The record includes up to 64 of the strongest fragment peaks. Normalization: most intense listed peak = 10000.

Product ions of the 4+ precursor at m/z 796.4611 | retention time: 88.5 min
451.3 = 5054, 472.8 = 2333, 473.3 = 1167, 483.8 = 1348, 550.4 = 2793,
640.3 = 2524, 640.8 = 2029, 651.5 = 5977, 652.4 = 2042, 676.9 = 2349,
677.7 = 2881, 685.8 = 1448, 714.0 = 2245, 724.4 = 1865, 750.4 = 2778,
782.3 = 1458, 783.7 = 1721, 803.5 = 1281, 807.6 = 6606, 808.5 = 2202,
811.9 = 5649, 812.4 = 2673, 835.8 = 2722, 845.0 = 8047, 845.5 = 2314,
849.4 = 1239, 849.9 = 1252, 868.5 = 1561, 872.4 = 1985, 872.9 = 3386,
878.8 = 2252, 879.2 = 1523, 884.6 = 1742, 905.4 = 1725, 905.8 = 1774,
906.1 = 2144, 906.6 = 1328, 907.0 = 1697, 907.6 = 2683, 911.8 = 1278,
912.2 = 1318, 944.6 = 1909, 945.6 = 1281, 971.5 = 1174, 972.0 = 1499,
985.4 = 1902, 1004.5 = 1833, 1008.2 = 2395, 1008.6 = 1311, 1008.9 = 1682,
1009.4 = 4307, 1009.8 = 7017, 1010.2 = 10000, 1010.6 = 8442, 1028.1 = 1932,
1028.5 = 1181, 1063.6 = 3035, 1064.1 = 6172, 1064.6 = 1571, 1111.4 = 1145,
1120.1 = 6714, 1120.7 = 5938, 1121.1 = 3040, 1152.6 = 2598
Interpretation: [TMTpro]-LDAAQYADIK[TMTpro]DELALHGVTVK[TMTpro], 0.99
Modified residues: a TMTpro tag on the N-terminus, a TMTpro tag on K10 and a TMTpro tag on K21 | Molecular formula: C125[13C]21H239N29[15N]6O42 | Calculated monoisotopic mass: 3181.8168 Da | Backbone bonds with an ion: 12 of 20 | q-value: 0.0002 | Protein: Putative carboxypeptidase (KY5_7109, A0A291QKS6) | Organism: Streptomyces formicae | Observed mass: 3181.815 Da | Stretches of unproven order: L1-Q5, Y6-D8, I9-K10, D11-E12
Peak labels:
mz,ion
451.3,y(1)
550.4,y(2)
651.5,y(3)
750.4,y(4)
807.6,y(5)
944.6,y(6)
472.8,y(6)²⁺
803.5,b(5)
1152.6,b(8)
849.4,b(10)²⁺
971.5,b(12)²⁺
1028.1,b(13)²⁺
1064.1,b(14)²⁺
1120.1,b(15)²⁺
811.9,b(17)³⁺
845.0,b(18)³⁺
652.4,y(3)+i
808.5,y(5)+i
945.6,y(6)+i

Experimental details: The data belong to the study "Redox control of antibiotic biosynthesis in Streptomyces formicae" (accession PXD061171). Sample species: Streptomyces formicae. Sample conditions: material: whole-cell biomass; medium: SFM agar; time: 5 days growth. Proteolysis was carried out with trypsin. Spectra were acquired by CID fragmentation; the instrument was Orbitrap Eclipse. MS2 resolution: low (0.5 m/z tolerance).